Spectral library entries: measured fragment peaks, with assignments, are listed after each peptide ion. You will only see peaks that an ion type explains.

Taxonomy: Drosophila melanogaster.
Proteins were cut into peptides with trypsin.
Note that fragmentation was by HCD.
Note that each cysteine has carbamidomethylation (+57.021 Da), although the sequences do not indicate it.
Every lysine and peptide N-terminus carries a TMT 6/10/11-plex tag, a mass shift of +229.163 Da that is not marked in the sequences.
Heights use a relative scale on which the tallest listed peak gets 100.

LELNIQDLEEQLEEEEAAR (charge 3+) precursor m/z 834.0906
158.09 17 y1-NH3
175.12 45 y1
201.12 9 internal DL-CO
229.12 7 internal DL
230.17 30 tag ion
231.10 7 internal EE-CO
241.08 18 internal EE-H2O
242.15 10 internal IQ
243.13 15 internal EL
244.09 17 internal QD
246.16 9 y2
258.11 6 internal EQ
259.09 13 internal EE
315.26 8 a1
317.19 18 y3
357.18 9 internal ELN
446.24 11 y4
472.30 36 b2
575.28 15 y5
585.38 34 b3
671.43 12 a4
699.43 100 b4
704.32 15 y6
812.51 33 b5
815.35 7 y7-H2O
940.57 16 b6
946.45 34 y8
1055.60 49 b7
1074.51 10 y9
1168.67 12 b8
1203.56 12 y10
1332.60 9 y11
1560.71 7 y13
Estimated probability: 99%

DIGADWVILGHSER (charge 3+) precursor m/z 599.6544
110.07 17 imm H
112.09 2 imm R-NH3
158.09 3 y1-NH3
159.09 58 imm W
167.09 4 internal GH-CO
175.12 16 y1
195.09 11 internal GH
217.08 2 internal SE
225.10 3 internal HS
230.17 7 tag ion
264.11 2 internal GHS-H2O
264.63 5 y4 2+
274.12 2 internal DW-CO
282.12 3 internal GHS
293.14 3 y5 2+
302.11 2 internal DW
304.16 2 y2
308.17 4 internal LGH
345.20 10 b1
349.68 3 y6 2+
374.17 2 y3-NH3
391.19 7 y3
395.20 2 internal LGHS
430.29 3 a2
458.28 7 b2
511.23 3 y4-NH3
515.30 11 b3
528.25 6 y4
558.35 3 a4
568.25 3 y5-NH3
585.27 29 y5
586.34 11 b4
681.33 2 y6-NH3
698.36 30 y6
701.37 100 b5
794.42 2 y7-NH3
811.44 26 y7
859.45 9 a6
887.45 29 b6
910.51 6 y8
958.52 3 a7
986.52 10 b7
Estimated probability: 99%

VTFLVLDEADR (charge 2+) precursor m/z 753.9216
112.09 8 imm R-NH3
120.08 11 imm F
158.09 16 y1-NH3
175.12 69 y1
185.16 8 internal LV-CO
187.07 3 internal AD
213.16 6 internal LV
221.13 16 internal TF-CO
229.12 6 internal LD
230.17 100 tag ion
233.16 7 internal FL-CO
245.08 8 internal DE
249.12 26 internal TF
261.16 6 internal FL
273.12 11 y2-NH3
290.15 6 y2
298.10 3 internal DEA-H2O
301.24 27 a1
316.11 3 internal DEA
328.19 3 internal VLD
329.24 25 b1
344.16 4 y3-NH3
358.16 3 internal LDE
361.18 15 y3
362.21 20 internal TFL
402.29 4 a2
412.28 5 b2-H2O
429.20 3 internal LDEA
430.29 23 b2
461.28 6 internal TFLV
472.21 6 y4-H2O
490.23 37 y4
549.36 13 a3
559.34 6 b3-H2O
577.36 33 b3
588.23 3 y5-NH3
605.25 4 y5
662.44 7 a4
690.44 34 b4
789.51 13 b5
1017.62 4 b7
1077.56 3 y9
1178.60 4 y10
Estimated probability: 99%

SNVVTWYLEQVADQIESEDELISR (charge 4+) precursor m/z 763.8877
101.07 15 imm Q
102.06 9 imm E
136.08 66 imm Y
158.09 9 y1-NH3
159.09 100 imm W
175.12 26 y1
215.14 8 internal LE-CO
217.08 10 internal ES
227.07 10 internal ED-H2O
230.17 19 tag ion
243.13 29 internal LE
244.09 15 internal DQ
245.08 19 internal ED
245.12 15 y2-NH3
249.16 13 internal YL-CO
262.15 26 y2
277.15 16 internal YL
315.13 11 internal ADQ
358.16 18 internal DEL
375.24 12 y3
406.20 11 internal YLE
431.24 54 b2
488.32 25 y4
502.32 37 a3
530.31 73 b3
617.36 39 y5
629.38 51 b4
712.42 42 b5-H2O
730.43 68 b5
732.39 9 y6
898.50 12 b6-H2O
916.51 35 b6
948.46 16 y8
1059.50 9 y9-H2O
1077.51 12 y9
1079.57 19 b7
Estimated probability: 99%